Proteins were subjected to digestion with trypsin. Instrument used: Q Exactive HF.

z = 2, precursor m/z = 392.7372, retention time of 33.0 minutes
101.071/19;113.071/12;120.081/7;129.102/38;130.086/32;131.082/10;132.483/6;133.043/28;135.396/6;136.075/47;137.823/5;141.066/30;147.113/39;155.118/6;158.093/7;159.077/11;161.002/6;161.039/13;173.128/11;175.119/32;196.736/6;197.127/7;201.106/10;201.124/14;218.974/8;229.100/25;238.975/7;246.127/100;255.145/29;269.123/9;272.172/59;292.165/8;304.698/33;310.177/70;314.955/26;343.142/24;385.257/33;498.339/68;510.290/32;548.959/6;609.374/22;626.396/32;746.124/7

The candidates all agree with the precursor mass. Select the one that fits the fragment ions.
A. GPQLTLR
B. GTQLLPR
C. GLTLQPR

(B)

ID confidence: 99%
Labelled peaks: y1 at 175.119; y2 at 272.172; y3 at 385.257; y4 at 498.339; y5 at 626.396; b2 at 159.077; y1-NH3 at 158.093; y2-NH3 at 255.145; y5-NH3 at 609.374; b2-H2O at 141.066; b3-H2O at 269.123; a2 at 131.082; Q immonium at 101.071